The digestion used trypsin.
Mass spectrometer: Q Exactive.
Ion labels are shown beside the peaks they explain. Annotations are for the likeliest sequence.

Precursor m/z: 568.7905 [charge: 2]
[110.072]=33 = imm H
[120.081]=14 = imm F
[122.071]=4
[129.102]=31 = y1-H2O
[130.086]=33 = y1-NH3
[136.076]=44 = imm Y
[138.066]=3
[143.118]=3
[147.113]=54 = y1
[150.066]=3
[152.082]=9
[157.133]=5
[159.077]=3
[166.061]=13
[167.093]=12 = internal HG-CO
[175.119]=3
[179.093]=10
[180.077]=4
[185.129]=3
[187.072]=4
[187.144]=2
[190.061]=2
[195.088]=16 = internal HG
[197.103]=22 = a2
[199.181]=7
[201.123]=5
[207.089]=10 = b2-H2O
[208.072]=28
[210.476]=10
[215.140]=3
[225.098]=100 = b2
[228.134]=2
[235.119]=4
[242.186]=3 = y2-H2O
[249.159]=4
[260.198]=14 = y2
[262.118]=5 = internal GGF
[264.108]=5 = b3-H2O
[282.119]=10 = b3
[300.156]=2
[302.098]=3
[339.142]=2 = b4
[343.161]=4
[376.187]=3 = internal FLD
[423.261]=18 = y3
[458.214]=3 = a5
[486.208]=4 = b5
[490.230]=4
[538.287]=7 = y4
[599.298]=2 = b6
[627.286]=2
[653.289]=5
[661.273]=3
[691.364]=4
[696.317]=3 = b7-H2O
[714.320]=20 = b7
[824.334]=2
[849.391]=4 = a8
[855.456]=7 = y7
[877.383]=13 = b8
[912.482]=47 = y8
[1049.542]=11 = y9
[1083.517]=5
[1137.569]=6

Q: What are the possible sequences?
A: SHGGFLDYLK 0.99

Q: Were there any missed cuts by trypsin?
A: Count: 0.

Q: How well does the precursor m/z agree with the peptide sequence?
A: Computed m/z 568.7904, giving +0.2 ppm error.

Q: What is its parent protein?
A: 5-methyltetrahydropteroyltriglutamate--homocysteine methyltransferase (metE, P80877), residues 673 to 682.

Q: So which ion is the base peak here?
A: You are looking at b2 at m/z 225.098, which corresponds to the first 2 residues (SH), charge 1+.